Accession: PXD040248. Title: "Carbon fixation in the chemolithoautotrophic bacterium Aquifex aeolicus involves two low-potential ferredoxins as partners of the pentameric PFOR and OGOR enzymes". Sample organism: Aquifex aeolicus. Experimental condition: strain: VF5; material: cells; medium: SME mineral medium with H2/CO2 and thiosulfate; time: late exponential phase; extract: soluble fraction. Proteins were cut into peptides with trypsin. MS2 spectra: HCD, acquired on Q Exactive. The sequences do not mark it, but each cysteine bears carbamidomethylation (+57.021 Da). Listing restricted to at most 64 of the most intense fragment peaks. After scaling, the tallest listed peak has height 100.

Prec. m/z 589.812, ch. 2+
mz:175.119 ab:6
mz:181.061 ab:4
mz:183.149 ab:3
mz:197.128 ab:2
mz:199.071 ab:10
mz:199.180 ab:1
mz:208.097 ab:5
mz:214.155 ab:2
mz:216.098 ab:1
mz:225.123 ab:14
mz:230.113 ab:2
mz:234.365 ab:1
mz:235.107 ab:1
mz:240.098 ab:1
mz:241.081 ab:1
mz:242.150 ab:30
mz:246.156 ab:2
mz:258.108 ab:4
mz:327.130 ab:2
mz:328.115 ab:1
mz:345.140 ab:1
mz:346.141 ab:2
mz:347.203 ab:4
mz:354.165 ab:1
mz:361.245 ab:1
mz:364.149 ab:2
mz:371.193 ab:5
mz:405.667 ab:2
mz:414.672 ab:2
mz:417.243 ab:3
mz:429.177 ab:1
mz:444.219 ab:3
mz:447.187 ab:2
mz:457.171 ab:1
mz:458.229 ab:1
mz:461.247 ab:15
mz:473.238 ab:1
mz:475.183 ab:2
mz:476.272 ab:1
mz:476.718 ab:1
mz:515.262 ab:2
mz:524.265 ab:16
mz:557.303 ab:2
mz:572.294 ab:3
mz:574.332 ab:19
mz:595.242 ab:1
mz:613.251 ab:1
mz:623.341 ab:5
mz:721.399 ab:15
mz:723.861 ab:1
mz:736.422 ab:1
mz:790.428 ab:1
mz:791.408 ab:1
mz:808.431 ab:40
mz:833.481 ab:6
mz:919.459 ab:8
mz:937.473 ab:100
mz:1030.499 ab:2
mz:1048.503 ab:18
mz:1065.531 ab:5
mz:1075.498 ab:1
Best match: LQESFLNTAR
Confidence: 0.99
Chemical formula: C51H83N15O17
Calculated mass: 1177.6091 Da
Share of listed intensity explained: 83%
Bonds covered: 9 of 9
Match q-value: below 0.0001
Residues whose order the peaks leave open: none
Peak annotations: 937.473 y(8) | 808.431 y(7) | 242.150 b(2) | 574.332 y(5) | 1048.503 y(9)-NH3 | 524.265 y(9)-H2O^2 | 721.399 y(6) | 461.247 y(4) | 225.123 b(2)-NH3 | 919.459 y(8)-H2O | 175.119 y(1) | 1065.531 y(9) | 371.193 b(3) | 258.108 int QE | 347.203 y(3) | 444.219 y(4)-NH3 | 214.155 a(2) | 246.156 y(2) | 327.130 int QES-H2O | 346.141 int ESF-H2O | 230.113 int QE-CO | 557.303 y(5)-NH3 | 364.149 int ESF | 216.098 int NT | 240.098 int QE-H2O | 791.408 y(7)-NH3 | 235.107 int SF | 354.165 b(3)-NH3 | 458.229 b(4) | 345.140 int QES | 790.428 y(7)-H2O